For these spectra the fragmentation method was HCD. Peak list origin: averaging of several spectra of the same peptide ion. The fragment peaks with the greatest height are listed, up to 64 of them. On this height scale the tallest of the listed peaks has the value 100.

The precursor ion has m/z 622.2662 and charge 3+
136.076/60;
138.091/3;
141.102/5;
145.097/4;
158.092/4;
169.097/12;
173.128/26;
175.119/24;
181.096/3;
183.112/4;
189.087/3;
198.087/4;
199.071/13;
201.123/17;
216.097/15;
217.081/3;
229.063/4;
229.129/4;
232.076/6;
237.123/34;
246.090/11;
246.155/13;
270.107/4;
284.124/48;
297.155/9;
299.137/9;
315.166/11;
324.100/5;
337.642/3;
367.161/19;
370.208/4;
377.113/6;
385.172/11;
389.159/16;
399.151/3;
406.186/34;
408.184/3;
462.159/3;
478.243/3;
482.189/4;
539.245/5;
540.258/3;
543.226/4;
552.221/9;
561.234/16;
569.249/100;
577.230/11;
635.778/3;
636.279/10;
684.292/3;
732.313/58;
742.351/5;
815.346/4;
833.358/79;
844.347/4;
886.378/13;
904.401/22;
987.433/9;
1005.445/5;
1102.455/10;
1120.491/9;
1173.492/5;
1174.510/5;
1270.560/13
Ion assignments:
y1	175.119
y2	246.155
y3	406.186
y4	569.249
y5	732.313
y6	833.358
y7	904.401
y8	1005.445
b2	201.123
b3	315.166
b5	577.230
y1-NH3	158.092
y2-NH3	229.129
y3-NH3	389.159
y4-NH3	552.221
y6-H2O	815.346
y7-H2O	886.378
y8-H2O	987.433
y9-H2O	1102.455
y10-H2O	1173.492
y11-H2O	1270.560
y11-H2O^2	635.778
b2-H2O	183.112
b3-H2O	297.155
a2	173.128
int(PA-CO)	141.102
int(PA)	169.097
int(DT-CO)	189.087
int(TN-H2O)	198.087
int(DT-H2O)	199.071
int(TN)	216.097
int(DT)	217.081
int(C(cam)A)	232.076
int(DPA)	284.124
int(YC(cam))	324.100
int(NM(ox)D)	377.113
int(PADT)	385.172
int(DPAD)	399.151
imm(Y)	136.076
y10-H2O 13C	1174.510
Top hit: VTNM(ox)DPADTATYYC(cam)AR
How sure: about even, 55%
Other possibilities: VTNMDP(ox)ADTATYYC(cam)AR, about even, 40%